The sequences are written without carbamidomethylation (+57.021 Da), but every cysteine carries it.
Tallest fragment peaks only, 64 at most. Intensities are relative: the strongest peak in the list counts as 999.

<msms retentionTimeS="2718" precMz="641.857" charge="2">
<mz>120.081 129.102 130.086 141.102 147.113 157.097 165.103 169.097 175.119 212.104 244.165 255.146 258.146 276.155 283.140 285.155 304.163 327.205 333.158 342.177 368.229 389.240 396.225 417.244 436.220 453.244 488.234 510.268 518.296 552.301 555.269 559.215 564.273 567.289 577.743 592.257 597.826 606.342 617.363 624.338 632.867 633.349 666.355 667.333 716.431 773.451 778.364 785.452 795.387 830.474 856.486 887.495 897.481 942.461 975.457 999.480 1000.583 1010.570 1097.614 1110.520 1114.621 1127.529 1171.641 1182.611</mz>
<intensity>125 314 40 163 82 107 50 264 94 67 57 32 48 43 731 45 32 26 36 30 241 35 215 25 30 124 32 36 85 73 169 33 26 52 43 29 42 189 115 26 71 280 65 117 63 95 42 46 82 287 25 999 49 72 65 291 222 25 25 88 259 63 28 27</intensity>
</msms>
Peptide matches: {"GQPLSRPFPQR": "30%", "something else": "70%"}
Peak assignments: 120.08 [F immonium] | 175.12 [y1] | 255.15 [a3] | 283.14 [b3] | 368.23 [a4] | 396.23 [b4] | 633.35 [parent-NH3++] | 887.50 [y7] | 1000.58 [y8] | 1097.61 [y9]
Looks chimeric with: GVQGFQDYIEK, 2+, precursor 642.32. Ions: 147.11 [y1] | 157.10 [b2] | 276.16 [y2] | 285.16 [b3] | 342.18 [b4] | 389.24 [y3] | 552.30 [y4] | 667.33 [y5] | 795.39 [y6] | 942.46 [y7] | 999.48 [y8]

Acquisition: Derived from Mus musculus. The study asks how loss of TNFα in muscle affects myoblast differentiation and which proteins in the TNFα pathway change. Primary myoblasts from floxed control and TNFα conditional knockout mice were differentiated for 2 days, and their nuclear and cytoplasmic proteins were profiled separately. Sample details: material: primary myoblasts; genotype: floxed control (Tnf flox); time: 2 days differentiation; extract: nuclear protein fraction. Digestion protease: trypsin. Fragmentation: HCD; instrument: Orbitrap Exploris 480.